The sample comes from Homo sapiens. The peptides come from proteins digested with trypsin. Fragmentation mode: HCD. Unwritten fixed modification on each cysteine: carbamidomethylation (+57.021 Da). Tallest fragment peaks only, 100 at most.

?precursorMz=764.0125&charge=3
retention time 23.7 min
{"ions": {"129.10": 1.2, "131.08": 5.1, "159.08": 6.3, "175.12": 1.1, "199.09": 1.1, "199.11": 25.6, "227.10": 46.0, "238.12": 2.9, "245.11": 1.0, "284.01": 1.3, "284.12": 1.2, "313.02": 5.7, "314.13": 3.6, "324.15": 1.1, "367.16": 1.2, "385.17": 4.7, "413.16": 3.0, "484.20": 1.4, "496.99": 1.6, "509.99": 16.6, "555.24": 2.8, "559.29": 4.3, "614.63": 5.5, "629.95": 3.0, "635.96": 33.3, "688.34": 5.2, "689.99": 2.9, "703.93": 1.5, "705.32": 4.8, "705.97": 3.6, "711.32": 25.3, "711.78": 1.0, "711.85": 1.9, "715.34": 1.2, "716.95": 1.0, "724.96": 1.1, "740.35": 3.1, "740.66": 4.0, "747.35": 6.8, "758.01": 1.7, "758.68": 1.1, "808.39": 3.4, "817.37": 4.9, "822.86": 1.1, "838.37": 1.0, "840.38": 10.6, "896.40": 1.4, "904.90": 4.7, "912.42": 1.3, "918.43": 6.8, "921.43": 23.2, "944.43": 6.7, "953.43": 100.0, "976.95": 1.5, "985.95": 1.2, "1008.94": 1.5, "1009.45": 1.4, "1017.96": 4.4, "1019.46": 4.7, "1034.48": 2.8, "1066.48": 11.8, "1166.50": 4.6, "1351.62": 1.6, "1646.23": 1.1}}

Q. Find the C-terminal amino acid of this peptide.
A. Arginine (R).

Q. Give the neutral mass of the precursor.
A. The expression (m/z − 1.00728) × 3 evaluates to 2289.016 Da.

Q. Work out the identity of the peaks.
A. 175.12: y1 +R, 559.29: y4 +QQQ, 688.34: y5 +E, 817.37: y6 +E, 918.43: y7 +T, 1019.46: y8 +T, 1166.50: y9 +M(+15.99), 1351.62: y11 +GK, 711.85: y12^2 +A, 747.35: y13^2 +A, 840.38: y15^2 +GE, 904.90: y16^2 +E, 953.43: y17^2 +P, 1017.96: y18^2 +E, 1066.48: y19^2 +P, 711.32: y19^3, 159.08: b2 +AS, 385.17: b4 +PE, 808.39: y15-CH4SO^2, 896.40: y16-NH3^2, 921.43: y17-CH4SO^2, 944.43: y17-H2O^2, 985.95: y18-CH4SO^2, 1008.94: y18-H2O^2, 1009.45: y18-NH3^2, 1034.48: y19-CH4SO^2, 238.12: b3-H2O, 367.16: b4-H2O, 131.08: a2, 758.01: precursor-H2O^3, 199.11: int(PE-CO), 227.10: int(PE), 284.12: int(PEG), 314.13: int(SPE), 324.15: int(PEP), 413.16: int(EPEG), 484.20: int(PEGEA), 555.24: int(PEGEAA)

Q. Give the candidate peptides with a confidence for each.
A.
1) ASPEPEGEAAGKM(+15.99)TTEEQQQR, confident